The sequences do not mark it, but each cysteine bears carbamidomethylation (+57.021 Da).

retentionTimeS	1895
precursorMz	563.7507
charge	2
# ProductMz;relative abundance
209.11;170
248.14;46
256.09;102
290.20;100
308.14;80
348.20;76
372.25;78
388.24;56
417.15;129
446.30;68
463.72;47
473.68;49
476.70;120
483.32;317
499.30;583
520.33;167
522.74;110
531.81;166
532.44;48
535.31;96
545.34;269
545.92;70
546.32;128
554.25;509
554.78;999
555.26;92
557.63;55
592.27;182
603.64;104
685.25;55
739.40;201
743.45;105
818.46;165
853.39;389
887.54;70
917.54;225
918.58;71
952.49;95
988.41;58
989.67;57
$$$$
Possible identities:
1. SSVNFDEGSGK [near certain, 99%]
Formula: C46H71N13O20
Theoretical neutral mass: 1125.4938 Da
Error: -6.2 ppm
Explained intensity: 41%
Backbone bonds with an ion: 6 of 10
Taxon: Prymnesium parvum
Measured neutral mass: 1125.487 Da
Matched peaks:
y4: 348.20
y6: 592.27
y7: 739.40
y8: 853.39
y9: 952.49
y9^2+: 476.70
y10^2+: 520.33
b4: 388.24
b5: 535.31
b3-H2O: 256.09
b8-H2O: 818.46
precursor-H2O^2+: 554.78

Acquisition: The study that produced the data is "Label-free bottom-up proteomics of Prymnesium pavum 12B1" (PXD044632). The sample was sourced from Prymnesium parvum. The sample: strain: 12B1; material: lyophilized cell pellet; extract: tryptic peptides (urea/SDS lysate). enzyme=trypsin. Measured on Orbitrap Fusion (CID). Fragment tolerance: 0.5 m/z.